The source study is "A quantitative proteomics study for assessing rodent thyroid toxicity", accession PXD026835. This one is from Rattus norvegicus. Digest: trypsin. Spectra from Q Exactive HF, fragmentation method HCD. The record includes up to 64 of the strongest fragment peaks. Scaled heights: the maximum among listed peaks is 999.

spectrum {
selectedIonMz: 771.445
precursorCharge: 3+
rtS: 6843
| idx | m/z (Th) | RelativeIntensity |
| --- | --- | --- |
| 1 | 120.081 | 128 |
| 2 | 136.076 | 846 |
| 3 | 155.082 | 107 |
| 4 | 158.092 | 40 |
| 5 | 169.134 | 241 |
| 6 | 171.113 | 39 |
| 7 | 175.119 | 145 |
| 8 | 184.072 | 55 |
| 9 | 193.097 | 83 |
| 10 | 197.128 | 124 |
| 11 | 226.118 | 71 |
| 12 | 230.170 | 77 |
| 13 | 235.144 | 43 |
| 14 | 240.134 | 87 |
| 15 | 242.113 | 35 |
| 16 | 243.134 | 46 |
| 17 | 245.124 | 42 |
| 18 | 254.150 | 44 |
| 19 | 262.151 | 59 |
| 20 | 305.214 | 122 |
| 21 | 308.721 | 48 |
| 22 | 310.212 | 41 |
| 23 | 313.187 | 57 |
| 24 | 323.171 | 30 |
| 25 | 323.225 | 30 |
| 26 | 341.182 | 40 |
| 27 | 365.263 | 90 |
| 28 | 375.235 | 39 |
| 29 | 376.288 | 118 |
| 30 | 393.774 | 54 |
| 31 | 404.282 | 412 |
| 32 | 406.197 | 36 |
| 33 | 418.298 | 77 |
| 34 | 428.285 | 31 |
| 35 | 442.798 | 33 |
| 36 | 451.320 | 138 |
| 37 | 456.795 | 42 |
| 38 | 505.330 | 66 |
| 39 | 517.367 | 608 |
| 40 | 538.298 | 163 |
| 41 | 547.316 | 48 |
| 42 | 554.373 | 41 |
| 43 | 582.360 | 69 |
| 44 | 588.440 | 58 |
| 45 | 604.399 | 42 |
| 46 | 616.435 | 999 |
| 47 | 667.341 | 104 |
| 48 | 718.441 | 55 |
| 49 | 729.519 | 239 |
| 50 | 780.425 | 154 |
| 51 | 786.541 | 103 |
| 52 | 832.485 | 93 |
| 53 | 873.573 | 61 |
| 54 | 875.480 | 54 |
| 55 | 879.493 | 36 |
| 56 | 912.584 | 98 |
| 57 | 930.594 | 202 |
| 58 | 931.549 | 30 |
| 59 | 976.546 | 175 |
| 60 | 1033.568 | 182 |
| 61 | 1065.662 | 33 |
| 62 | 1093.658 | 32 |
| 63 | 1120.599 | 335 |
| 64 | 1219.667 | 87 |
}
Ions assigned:
175.119  y1 +R
262.151  y2 +S
375.235  y3 +L
538.298  y4 +Y
667.341  y5 +E
780.425  y6 +L
879.493  y7 +V
976.546  y8 +P
1033.568  y9 +G
1120.599  y10 +S
1219.667  y11 +V
404.282  b1 +[+304.2071]-V
517.367  b2 +L
616.435  b3 +V
729.519  b4 +L
786.541  b5 +G
873.573  b6 +S
930.594  b7 +G
1093.658  b8 +Y
158.092  y1-NH3
245.124  y2-NH3
912.584  b7-H2O
376.288  a1
588.440  a3
1065.662  a8
155.082  internal GP
169.134  internal PV-CO
171.113  internal LG
197.128  internal PV
242.113  internal SGP
243.134  internal LE
254.150  internal GPV
310.212  internal PVL
341.182  internal VSGP
406.197  internal LEY
136.076  imm. Y
305.214  cleaved tag
ID: [+304.2071]-VLVLGSGYVSGPVLEYLSR
Chance of being right: 0.99
Mods: a TMTpro tag on the N-terminus; Chemical formula: C101[13C]7H175N23[15N]2O30; Theoretical neutral mass: 2311.3112 Da; Intensity explained: 79%; Bond coverage: 18 of 18; Neutral mass: 2311.313 Da